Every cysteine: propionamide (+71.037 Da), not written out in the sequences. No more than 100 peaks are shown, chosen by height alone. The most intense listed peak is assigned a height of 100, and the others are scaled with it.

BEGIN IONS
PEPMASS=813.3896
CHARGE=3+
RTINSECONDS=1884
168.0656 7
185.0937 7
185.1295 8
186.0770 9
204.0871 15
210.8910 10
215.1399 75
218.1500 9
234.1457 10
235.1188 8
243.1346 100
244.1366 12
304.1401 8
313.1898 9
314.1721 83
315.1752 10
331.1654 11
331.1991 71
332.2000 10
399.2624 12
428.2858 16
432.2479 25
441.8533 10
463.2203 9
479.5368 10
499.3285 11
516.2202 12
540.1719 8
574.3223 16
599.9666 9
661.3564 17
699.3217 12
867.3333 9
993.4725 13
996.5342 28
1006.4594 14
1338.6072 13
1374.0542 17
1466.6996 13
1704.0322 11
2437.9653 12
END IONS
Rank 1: LEAIEDDSVKETDSSSASAATPSK (prob. 90%)
Theoretical neutral mass: 2437.1344 Da | Explained intensity: 65% | Cleavages seen: 10 of 23 | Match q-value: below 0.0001
Fragment ions: 185.0937 int. PS, 185.1295 int. AI, 215.1399 a2, 234.1457 y2, 243.1346 b2, 244.1366 b2 13C, 313.1898 y3-H2O, 314.1721 b3, 315.1752 b3 13C, 331.1654 int. SAAT, 331.1991 y3, 332.2000 y3 13C, 432.2479 y4, 574.3223 y6, 661.3564 y7, 1006.4594 y20(2+), 1338.6072 y14, 1466.6996 y15

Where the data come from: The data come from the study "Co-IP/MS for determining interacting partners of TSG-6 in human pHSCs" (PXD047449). Sample species: Homo sapiens. Experimental condition: material: primary hepatic stellate cells; treatment: vehicle (PBS); time: 2 h; extract: anti-His tag co-immunoprecipitation. Digest: trypsin. Note that the data were acquired on Orbitrap Fusion with HCD fragmentation.